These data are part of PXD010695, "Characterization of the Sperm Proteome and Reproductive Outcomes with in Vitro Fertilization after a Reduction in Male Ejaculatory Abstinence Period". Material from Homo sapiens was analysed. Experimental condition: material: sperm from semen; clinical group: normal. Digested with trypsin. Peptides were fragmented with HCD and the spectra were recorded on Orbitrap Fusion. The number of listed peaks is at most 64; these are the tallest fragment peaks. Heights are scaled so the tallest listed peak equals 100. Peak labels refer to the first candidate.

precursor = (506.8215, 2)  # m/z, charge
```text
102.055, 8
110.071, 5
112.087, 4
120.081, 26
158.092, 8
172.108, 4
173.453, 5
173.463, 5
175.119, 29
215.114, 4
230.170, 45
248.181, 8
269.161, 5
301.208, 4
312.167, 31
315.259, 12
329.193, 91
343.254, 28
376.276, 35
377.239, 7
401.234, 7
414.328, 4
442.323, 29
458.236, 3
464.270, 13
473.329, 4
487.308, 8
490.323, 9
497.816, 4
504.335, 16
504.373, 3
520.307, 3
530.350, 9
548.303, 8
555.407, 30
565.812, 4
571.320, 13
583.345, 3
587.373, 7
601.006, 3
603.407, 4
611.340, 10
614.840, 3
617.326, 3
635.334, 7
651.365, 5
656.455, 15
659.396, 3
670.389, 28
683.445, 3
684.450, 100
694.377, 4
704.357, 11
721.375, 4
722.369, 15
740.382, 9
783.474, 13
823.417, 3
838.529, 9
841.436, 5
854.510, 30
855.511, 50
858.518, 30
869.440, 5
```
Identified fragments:
  175.119 y1
  329.193 y3
  458.236 y4
  571.320 y5
  670.389 y6
  343.254 b1
  442.323 b2
  555.407 b3
  684.450 b4
  838.529 b6
  158.092 y1-NH3
  215.114 y2-NH3
  312.167 y3-NH3
  315.259 a1
  414.328 a2
  656.455 a4
  497.816 prec-H2O^2
  102.055 immonium E
  112.087 immonium R-NH3
  230.170 whole tag
Matches:
* [TMT6plex]-LVLEPGR | 99%
Mods: a TMT 6/10/11-plex tag on the N-terminus | Molecular formula: C43[13C]4H82N11[15N]O12 | Theoretical neutral mass: 1011.6280 Da | Precursor mass error: +0.5 ppm | Explained intensity: 54% | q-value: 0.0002 | Species: Homo sapiens | Neutral mass: 1011.628 Da | Order not shown by the fragments: P5-G6
Probably mixed in: [TMT6plex]-GNFSSFM[Oxidation]QK[TMT6plex] (3+, m/z 507.27): y1 376.276, b2 401.234, y2 504.335, b3 548.303, b4 635.334, y3 651.365, b5 722.369, b6 869.440